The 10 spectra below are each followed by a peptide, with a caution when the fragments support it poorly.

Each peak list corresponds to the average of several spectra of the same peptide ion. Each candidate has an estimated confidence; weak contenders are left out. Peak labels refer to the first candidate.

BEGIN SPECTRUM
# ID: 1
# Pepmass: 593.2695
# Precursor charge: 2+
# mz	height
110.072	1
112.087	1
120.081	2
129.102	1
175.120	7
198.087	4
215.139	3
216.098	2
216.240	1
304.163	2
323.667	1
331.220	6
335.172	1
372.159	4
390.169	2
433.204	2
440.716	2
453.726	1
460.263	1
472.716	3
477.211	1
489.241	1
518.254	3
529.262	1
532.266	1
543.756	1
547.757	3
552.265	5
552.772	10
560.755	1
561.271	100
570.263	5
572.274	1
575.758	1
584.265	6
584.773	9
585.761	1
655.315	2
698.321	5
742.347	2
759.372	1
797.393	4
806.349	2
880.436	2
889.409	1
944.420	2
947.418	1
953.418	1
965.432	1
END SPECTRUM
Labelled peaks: 175.120 = y1, 331.220 = y2, 460.263 = y3, 216.098 = b3, 572.274 = y4-NH3, 759.372 = y6-CH4SO, 806.349 = y6-NH3, 953.418 = y7-NH3, 477.211 = y7-NH3++, 198.087 = b3-H2O, 947.418 = b9-CH4SO, 561.271 = p-CH4SO++, 584.265 = p-H2O++, 584.773 = p-NH3++, 112.087 = immonium R-NH3, 120.081 = immonium F
Sequence: GSAFSM(ox)EERR
Reliability: very likely, 90%
Matched intensity: 65%
Bonds covered: 4 of 9

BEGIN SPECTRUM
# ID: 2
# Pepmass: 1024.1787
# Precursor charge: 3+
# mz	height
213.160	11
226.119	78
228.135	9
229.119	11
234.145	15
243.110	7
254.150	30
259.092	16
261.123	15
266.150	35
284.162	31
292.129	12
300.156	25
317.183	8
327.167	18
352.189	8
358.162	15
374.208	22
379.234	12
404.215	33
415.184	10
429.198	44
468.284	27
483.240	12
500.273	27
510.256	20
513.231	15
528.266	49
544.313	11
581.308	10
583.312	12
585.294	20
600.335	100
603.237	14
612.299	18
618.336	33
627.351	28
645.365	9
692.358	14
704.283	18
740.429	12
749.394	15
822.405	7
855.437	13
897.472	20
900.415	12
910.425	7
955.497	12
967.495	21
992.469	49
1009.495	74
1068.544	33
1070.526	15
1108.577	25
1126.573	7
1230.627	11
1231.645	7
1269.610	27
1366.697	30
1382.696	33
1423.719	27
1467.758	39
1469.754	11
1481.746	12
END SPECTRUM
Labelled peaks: 317.183 = y3, 404.215 = y4, 600.335 = y6, 300.156 = b3, 429.198 = b4, 528.266 = b5, 585.294 = b6, 910.425 = b9, 1009.495 = b10, 1269.610 = b12, 1382.696 = b13, 583.312 = y6-NH3, 510.256 = b5-H2O, 992.469 = b10-NH3, 500.273 = a5, 254.150 = internal VGP, 266.150 = internal PVS-H2O, 284.162 = internal PVS, 358.162 = internal EEV, 374.208 = internal PYI, 415.184 = internal EEVG, 468.284 = internal PVSLA, 544.313 = internal PYIVA, 645.365 = internal PYIVAT
Sequence: GIEEVGPNNVPYIVATITSN(deam)SAGGQ(deam)PVSLAN
Reliability: likely, 65%
Lower-ranked matches: GIEEVGPNNVPYIVATITSN(deam)SAGGQPVSLAN(deam) (long shot, 20%)

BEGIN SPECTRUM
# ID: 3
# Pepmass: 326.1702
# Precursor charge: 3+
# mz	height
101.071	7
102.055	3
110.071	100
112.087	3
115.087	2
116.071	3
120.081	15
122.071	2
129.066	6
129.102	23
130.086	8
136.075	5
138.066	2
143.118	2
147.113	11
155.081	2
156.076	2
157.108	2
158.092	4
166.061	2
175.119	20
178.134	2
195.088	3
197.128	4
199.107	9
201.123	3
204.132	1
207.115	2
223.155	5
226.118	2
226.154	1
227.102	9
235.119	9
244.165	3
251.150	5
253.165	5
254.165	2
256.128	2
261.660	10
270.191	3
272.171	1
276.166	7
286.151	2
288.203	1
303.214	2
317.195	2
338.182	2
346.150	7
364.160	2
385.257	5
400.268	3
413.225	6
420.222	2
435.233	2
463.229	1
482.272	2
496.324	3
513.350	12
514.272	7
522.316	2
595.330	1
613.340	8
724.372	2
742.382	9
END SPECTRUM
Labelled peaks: 175.119 = y1, 276.166 = y2, 413.225 = y3, 207.115 = y3++, 514.272 = y4, 613.340 = y5, 742.382 = y6, 420.222 = y7++, 235.119 = b2, 364.160 = b3, 463.229 = b4, 157.108 = y1-H2O, 158.092 = y1-NH3, 595.330 = y5-H2O, 724.372 = y6-H2O, 346.150 = b3-H2O, 435.233 = a4, 199.107 = internal PE-CO, 201.123 = internal VT, 227.102 = internal PE, 338.182 = internal VTH, 102.055 = immonium E, 110.071 = immonium H, 112.087 = immonium R-NH3
Sequence: HPEVTHTR
Reliability: near certain, 99%
Matched intensity: 55%
Bonds covered: 7 of 7

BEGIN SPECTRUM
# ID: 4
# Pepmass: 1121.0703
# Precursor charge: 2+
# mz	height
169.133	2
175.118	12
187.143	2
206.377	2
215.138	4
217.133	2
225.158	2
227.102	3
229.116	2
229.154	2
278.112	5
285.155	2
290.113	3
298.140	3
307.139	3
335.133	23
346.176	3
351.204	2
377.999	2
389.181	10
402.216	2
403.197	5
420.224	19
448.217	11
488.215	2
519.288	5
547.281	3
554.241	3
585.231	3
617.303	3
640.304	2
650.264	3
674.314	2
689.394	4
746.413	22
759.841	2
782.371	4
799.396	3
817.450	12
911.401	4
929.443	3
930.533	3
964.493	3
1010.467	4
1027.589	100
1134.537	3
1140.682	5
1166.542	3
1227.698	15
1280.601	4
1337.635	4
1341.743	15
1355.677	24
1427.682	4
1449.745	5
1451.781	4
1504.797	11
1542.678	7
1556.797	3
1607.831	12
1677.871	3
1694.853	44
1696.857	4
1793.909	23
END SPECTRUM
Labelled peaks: 175.118 = y1, 689.394 = y7, 746.413 = y8, 817.450 = y9, 930.533 = y10, 1027.589 = y11, 1227.698 = y13, 1341.743 = y14, 1504.797 = y15, 278.112 = b3, 187.143 = internal TL-CO, 215.138 = internal TL
Sequence: GYGIVSC(cam)YNSLPLAGGGSTLVR
Reliability: near certain, 99%
Matched intensity: 41%
Bonds covered: 10 of 21

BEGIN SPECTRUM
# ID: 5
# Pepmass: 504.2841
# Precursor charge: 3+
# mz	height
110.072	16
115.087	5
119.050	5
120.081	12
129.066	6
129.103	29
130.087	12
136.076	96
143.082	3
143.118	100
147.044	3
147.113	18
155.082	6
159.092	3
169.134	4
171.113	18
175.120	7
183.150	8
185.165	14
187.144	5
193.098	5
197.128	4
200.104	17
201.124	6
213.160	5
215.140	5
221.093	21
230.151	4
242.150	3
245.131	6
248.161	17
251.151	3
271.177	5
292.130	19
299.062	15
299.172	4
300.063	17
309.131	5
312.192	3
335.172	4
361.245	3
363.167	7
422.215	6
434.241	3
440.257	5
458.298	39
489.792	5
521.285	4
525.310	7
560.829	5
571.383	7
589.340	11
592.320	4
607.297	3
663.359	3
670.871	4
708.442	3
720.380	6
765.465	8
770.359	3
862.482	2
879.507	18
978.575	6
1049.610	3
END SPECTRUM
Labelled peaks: 147.113 = y1, 248.161 = y2, 361.245 = y3, 458.298 = y4, 571.383 = y5, 708.442 = y6, 765.465 = y7, 879.507 = y8, 440.257 = y8++, 978.575 = y9, 489.792 = y9++, 1049.610 = y10, 525.310 = y10++, 560.829 = y11++, 589.340 = y12++, 670.871 = y13++, 171.113 = b2, 129.103 = y1-H2O, 130.087 = y1-NH3, 230.151 = y2-H2O, 862.482 = y8-NH3, 143.118 = a2, 115.087 = internal AA-CO, 129.066 = internal GA, 143.082 = internal AA, 187.144 = internal LT-CO, 193.098 = internal YG-CO, 197.128 = internal LT-H2O, 200.104 = internal GAA, 215.140 = internal LT, 221.093 = internal YG, 242.150 = internal AAV, 251.151 = internal HL, 292.130 = internal YGA, 299.172 = internal GAAV, 309.131 = internal NGH, 312.192 = internal PLT, 363.167 = internal YGAA, 422.215 = internal NGHL, 110.072 = immonium H, 136.076 = immonium Y
Sequence: GIYGAAVNGHLPLTK
Reliability: near certain, 99%
Matched intensity: 79%
Bonds covered: 13 of 14

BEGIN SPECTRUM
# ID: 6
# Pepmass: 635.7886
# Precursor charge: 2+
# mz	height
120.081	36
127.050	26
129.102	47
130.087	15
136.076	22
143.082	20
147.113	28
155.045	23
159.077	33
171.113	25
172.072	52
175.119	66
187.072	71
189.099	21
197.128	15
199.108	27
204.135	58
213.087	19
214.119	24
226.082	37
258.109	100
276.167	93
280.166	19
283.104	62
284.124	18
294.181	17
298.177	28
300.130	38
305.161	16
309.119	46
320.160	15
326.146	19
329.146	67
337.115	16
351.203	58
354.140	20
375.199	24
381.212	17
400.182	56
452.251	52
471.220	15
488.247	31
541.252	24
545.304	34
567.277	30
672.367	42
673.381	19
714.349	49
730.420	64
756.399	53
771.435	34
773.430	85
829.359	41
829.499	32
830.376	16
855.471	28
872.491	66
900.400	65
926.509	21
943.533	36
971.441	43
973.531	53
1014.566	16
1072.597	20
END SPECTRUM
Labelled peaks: 147.113 = y1, 204.135 = y2, 351.203 = y3, 452.251 = y4, 567.277 = y5, 714.349 = y6, 900.400 = y8, 971.441 = y9, 172.072 = b2, 300.130 = b3, 129.102 = y1-H2O, 130.087 = y1-NH3, 541.252 = y10-H2O++, 155.045 = b2-NH3, 283.104 = b3-NH3, 354.140 = b4-NH3, 258.109 = internal AAD, 120.081 = immonium F
Sequence: GNQAADFDTFGK
Reliability: near certain, 99%
Matched intensity: 34%
Bonds covered: 9 of 11

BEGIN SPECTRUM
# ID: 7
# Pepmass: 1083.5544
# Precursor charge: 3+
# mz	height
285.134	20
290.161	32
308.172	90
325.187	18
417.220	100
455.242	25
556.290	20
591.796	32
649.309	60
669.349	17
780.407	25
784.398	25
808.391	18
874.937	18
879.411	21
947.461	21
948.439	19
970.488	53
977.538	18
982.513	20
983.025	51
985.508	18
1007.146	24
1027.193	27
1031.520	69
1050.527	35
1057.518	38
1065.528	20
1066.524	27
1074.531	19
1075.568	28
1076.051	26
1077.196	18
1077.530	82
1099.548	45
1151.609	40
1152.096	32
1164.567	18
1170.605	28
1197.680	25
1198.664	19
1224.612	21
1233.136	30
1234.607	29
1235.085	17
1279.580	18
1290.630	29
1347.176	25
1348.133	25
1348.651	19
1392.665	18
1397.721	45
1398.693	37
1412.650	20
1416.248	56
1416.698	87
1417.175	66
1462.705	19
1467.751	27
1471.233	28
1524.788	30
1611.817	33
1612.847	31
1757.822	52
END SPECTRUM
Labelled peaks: 970.488 = y8, 1057.518 = y9, 1170.605 = y10, 1467.751 = y13, 1524.788 = y14, 1611.817 = y15, 874.937 = y16++, 1151.609 = y21++, 1233.136 = y22++, 1290.630 = y23++, 1347.176 = y24++, 1397.721 = y25++, 1471.233 = y26++, 308.172 = b3, 455.242 = b4, 556.290 = b5, 669.349 = b6, 784.398 = b7, 947.461 = b8, 1224.612 = y22-NH3++, 1462.705 = y26-NH3++, 290.161 = b3-H2O, 1077.530 = p-H2O+++, 1152.096 = y21++ iso1, 1612.847 = y15 iso1
Sequence: GLHFTLDYPELLTHSGPSILSPGNHYINR
Reliability: very likely, 90%
Matched intensity: 40%
Bonds covered: 13 of 28

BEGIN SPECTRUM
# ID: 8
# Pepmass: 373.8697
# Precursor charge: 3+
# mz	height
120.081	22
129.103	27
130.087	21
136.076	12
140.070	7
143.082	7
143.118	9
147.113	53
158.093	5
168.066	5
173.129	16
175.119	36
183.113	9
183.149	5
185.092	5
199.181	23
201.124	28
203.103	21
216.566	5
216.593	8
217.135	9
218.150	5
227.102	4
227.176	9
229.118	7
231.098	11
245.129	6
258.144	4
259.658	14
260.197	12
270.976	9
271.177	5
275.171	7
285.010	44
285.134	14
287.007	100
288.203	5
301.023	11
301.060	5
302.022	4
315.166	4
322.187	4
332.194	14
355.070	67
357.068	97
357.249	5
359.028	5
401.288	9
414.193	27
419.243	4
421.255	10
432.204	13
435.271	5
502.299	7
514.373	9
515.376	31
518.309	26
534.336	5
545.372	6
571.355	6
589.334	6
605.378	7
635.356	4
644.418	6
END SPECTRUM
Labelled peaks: 147.113 = y1, 275.171 = y2, 332.194 = y3, 502.299 = y5, 589.334 = y6, 285.134 = b2, 432.204 = b3, 129.103 = y1-H2O, 130.087 = y1-NH3, 258.144 = y2-NH3, 315.166 = y3-NH3, 414.193 = b3-H2O, 120.081 = immonium F
Sequence: HFFVSGIGQK
Reliability: near certain, 99%
Matched intensity: 22%
Bonds covered: 7 of 9

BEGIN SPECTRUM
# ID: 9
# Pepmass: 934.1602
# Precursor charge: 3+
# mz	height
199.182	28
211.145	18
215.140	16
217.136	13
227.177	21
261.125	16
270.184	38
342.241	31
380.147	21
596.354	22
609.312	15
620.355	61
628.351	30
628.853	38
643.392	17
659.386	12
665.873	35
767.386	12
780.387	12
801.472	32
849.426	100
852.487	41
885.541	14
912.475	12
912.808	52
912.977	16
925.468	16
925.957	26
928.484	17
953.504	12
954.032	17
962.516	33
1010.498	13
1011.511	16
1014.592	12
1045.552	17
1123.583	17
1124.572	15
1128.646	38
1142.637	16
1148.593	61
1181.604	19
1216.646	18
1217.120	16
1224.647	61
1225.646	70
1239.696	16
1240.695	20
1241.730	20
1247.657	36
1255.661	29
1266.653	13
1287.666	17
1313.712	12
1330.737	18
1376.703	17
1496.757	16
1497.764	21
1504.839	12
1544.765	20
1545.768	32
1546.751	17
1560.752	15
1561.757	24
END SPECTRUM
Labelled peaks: 659.386 = y5, 885.541 = y7, 1014.592 = y8, 1128.646 = y9, 1241.730 = y10, 1216.646 = y21++, 270.184 = b3, 1224.647 = b12, 780.387 = b15++, 1313.712 = b24++, 1240.695 = b23-NH3++, 928.484 = p-NH3+++, 1225.646 = b12 iso1
Sequence: GVLVASGKHEDMYTAINELINKLER
Reliability: very likely, 90%
Matched intensity: 22%
Bonds covered: 9 of 24

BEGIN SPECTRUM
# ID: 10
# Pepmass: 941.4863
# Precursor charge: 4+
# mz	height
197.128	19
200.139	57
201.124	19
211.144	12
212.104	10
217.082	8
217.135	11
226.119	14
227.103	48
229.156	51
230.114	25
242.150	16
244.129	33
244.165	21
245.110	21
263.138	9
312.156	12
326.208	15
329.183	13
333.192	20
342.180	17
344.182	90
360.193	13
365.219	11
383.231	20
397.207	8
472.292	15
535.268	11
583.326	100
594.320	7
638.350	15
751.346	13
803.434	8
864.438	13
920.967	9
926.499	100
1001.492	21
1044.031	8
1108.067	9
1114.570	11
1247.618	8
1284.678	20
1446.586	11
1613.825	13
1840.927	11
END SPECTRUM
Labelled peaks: 333.192 = y2, 535.268 = y4, 751.346 = y6, 864.438 = y7, 1001.492 = y8, 1114.570 = y9, 1284.678 = y11, 1840.927 = y17, 920.967 = y17++, 1044.031 = y19++, 1108.067 = y21++
Sequence: GMEVKGIVKNLTDYGAFVDLGGVDGLLHITDMAWK
Reliability: very likely, 90%
Matched intensity: 15%
Bonds covered: 10 of 34

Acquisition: This one is from Escherichia coli. The fragmentation method was HCD.